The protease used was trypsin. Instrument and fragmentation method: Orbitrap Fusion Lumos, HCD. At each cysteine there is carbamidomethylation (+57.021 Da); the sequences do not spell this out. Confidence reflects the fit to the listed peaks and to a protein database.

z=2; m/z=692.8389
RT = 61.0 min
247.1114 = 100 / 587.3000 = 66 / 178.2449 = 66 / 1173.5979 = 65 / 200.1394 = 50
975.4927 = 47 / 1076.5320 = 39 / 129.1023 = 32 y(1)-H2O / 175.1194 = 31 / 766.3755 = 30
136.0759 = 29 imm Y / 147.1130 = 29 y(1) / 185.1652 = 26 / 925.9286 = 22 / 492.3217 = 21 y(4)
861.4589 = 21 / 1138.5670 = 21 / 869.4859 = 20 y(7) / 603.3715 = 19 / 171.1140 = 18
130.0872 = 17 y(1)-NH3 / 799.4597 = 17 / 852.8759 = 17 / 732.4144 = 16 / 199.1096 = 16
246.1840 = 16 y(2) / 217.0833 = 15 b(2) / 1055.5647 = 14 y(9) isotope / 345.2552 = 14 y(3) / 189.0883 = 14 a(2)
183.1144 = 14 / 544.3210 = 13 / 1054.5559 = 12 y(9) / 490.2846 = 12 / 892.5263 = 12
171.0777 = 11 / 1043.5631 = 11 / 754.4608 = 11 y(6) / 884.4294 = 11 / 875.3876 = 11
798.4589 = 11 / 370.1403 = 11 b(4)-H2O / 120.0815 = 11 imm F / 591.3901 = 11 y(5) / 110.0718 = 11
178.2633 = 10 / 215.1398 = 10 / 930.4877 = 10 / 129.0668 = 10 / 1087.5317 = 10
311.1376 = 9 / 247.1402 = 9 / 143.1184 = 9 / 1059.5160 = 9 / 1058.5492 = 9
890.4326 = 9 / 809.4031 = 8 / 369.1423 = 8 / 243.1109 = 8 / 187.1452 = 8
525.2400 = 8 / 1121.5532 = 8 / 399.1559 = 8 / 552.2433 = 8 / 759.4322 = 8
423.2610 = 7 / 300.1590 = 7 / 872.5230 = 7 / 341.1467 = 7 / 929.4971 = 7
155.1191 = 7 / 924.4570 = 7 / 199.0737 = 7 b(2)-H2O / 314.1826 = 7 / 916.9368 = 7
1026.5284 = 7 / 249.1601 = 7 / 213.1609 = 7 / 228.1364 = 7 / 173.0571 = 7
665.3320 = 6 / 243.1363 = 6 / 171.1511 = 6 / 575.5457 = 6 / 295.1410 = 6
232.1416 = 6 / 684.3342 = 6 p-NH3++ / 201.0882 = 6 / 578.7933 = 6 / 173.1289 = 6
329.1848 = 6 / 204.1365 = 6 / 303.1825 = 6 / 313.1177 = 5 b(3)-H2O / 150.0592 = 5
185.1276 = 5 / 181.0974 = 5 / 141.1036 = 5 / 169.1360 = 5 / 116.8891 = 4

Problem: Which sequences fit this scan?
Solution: TDNGQDYVFVVK 99%

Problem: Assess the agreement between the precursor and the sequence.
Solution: Theoretical m/z 692.8408; mass error -2.7 ppm.

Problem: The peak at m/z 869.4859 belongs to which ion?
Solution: m/z 869.4859 represents y(7), namely the last 7 residues (DYVFVVK), charge 1+.

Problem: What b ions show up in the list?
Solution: b2.